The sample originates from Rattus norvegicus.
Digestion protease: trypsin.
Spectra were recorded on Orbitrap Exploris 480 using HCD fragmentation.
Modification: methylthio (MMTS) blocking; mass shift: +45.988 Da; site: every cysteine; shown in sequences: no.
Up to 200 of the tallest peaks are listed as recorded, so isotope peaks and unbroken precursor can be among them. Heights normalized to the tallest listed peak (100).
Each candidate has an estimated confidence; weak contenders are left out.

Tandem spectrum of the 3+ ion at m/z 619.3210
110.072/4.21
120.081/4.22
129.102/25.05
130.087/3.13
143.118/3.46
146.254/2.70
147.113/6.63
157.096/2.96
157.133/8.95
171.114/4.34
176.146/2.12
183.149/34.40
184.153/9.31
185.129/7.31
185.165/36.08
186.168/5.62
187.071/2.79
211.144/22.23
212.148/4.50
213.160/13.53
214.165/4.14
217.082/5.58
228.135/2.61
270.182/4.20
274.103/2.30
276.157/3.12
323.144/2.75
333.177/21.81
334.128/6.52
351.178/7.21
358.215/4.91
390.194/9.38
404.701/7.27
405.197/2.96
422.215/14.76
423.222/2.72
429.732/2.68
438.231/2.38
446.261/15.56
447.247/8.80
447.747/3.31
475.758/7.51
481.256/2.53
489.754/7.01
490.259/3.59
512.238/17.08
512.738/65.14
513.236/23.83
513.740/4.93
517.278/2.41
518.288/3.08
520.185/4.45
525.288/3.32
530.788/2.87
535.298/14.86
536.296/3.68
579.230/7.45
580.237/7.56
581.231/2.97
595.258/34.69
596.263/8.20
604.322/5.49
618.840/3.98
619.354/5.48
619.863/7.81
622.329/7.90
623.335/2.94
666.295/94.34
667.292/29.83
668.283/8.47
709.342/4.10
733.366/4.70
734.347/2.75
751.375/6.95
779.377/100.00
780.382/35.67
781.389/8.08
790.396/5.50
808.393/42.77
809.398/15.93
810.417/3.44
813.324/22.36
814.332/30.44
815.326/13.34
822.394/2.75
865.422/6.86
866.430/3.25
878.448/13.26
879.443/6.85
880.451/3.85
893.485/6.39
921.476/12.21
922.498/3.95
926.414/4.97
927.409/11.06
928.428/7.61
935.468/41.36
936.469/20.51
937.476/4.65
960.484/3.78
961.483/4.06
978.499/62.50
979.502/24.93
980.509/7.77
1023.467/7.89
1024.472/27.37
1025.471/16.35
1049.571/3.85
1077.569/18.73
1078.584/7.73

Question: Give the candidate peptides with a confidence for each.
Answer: VNHALSEGLGVIACIGEK, probability 0.99

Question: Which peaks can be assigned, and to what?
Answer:
110.07,H immonium
129.10,y1-H2O
130.09,y1-NH3
143.12,internal GL-CO
147.11,y1
157.10,internal GV
157.13,internal AL-CO
171.11,internal GL
185.13,internal AL
185.17,internal VI-CO
186.17,internal VI-CO isotope
187.07,internal EG
213.16,internal VI
214.17,internal VI isotope
217.08,internal SE
228.14,internal GLG
270.18,internal LGV
274.10,internal SEG
276.16,y2
323.14,internal NHA
333.18,y3
334.13,internal IAC
351.18,b3
390.19,y7^2
404.70,b8^2
422.22,b4
423.22,b4 isotope
446.26,y4
489.75,b10^2
490.26,b10^2 isotope
535.30,b5
595.26,y5
596.26,y5 isotope
604.32,b6-H2O
622.33,b6
623.34,b6 isotope
666.30,y6
667.29,y6 isotope
733.37,b7-H2O
734.35,b7-NH3
751.38,b7
779.38,y7
780.38,y7 isotope
781.39,y7 2nd isotope
808.39,b8
809.40,b8 isotope
878.45,y8
893.49,a9
921.48,b9
935.47,y9
936.47,y9 isotope
937.48,y9 2nd isotope
960.48,b10-H2O
961.48,b10-H2O isotope
978.50,b10
979.50,b10 isotope
980.51,b10 2nd isotope
1049.57,a11
1077.57,b11

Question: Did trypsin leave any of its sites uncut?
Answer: Missed cleavages: none.

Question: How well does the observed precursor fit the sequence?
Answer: Error in ppm: +4.3 (calculated m/z 619.3183).

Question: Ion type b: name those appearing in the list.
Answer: b3, b4, b5, b6, b7, b8, b9, b10 and b11.